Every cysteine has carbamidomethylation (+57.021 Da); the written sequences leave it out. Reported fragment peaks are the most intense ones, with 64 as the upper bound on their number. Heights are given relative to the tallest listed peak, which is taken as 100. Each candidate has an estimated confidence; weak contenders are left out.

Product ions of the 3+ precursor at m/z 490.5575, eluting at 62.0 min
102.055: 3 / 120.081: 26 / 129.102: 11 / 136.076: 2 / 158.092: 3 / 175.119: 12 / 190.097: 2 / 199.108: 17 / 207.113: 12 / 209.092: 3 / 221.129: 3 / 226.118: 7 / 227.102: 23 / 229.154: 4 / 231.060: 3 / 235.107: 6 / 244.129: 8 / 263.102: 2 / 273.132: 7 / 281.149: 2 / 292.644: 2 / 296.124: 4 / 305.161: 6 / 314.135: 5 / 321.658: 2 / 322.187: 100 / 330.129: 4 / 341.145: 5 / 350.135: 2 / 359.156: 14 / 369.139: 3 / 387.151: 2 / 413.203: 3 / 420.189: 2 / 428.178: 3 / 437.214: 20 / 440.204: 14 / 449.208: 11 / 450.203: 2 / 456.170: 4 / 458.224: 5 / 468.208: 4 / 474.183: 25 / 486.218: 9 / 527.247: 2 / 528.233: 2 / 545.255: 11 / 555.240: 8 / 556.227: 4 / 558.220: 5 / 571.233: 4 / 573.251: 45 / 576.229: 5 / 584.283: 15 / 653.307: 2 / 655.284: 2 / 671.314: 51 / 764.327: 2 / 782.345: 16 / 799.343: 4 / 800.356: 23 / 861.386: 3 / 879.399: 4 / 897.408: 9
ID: DKDDVPESFDFR - 0.99
Modified residues: none
Backbone bonds with an ion: 10 of 11
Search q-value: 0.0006
Residues the ladder does not order: D1-K2
Fragment ions:
102.055: 3 <immonium E> / 120.081: 26 <immonium F> / 129.102: 11 <?> / 136.076: 2 <?> / 158.092: 3 <y1-NH3> / 175.119: 12 <y1> / 190.097: 2 <?> / 199.108: 17 <?> / 207.113: 12 <int(SF-CO)> / 209.092: 3 <?> / 221.129: 3 <?> / 226.118: 7 <b2-H2O> / 227.102: 23 <b2-NH3> / 229.154: 4 <?> / 231.060: 3 <int(DD)> / 235.107: 6 <int(SF)> / 244.129: 8 <b2> / 263.102: 2 <int(FD)> / 273.132: 7 <?> / 281.149: 2 <?> / 292.644: 2 <y4 2+> / 296.124: 4 <int(PES-H2O)> / 305.161: 6 <y2-NH3> / 314.135: 5 <int(PES)> / 321.658: 2 <?> / 322.187: 100 <y2> / 330.129: 4 <int(DDV)> / 341.145: 5 <b3-H2O> / 350.135: 2 <int(SFD)> / 359.156: 14 <b3> / 369.139: 3 <?> / 387.151: 2 <?> / 413.203: 3 <int(VPES)> / 420.189: 2 <y3-NH3> / 428.178: 3 <?> / 437.214: 20 <y3> / 440.204: 14 <y7-H2O 2+> / 449.208: 11 <y7 2+> / 450.203: 2 <?> / 456.170: 4 <b4-H2O> / 458.224: 5 <int(KDDV)> / 468.208: 4 <?> / 474.183: 25 <b4> / 486.218: 9 <?> / 527.247: 2 <?> / 528.233: 2 <?> / 545.255: 11 <a5> / 555.240: 8 <b5-H2O> / 556.227: 4 <b5-NH3> / 558.220: 5 <?> / 571.233: 4 <?> / 573.251: 45 <b5> / 576.229: 5 <int(PESFD)> / 584.283: 15 <y4> / 653.307: 2 <y5-H2O> / 655.284: 2 <?> / 671.314: 51 <y5> / 764.327: 2 <?> / 782.345: 16 <y6-H2O> / 799.343: 4 <b7> / 800.356: 23 <y6> / 861.386: 3 <?> / 879.399: 4 <y7-H2O> / 897.408: 9 <y7>

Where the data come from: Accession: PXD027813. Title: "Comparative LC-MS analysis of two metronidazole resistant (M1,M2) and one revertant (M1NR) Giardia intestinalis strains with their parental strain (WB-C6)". Sample source (organism): Giardia lamblia ATCC 50803. Proteomic comparison of two UV-mutagenesis-derived, in vitro selected metronidazole-resistant Giardia intestinalis lines (M1, M2) and a spontaneous sensitive revertant (M1NR) with their parental line WB-C6, to find changes underlying metronidazole resistance. Four replicates per line were grown without metronidazole; M1 was also grown with 20 µM metronidazole. Recorded for this sample: material: trophozoite cells; medium: TYI-S-33; strain: WB-C6; genotype: parental, metronidazole sensitive. Peptides were produced with trypsin as the protease. The instrument was Q Exactive Plus, and the fragmentation method was HCD.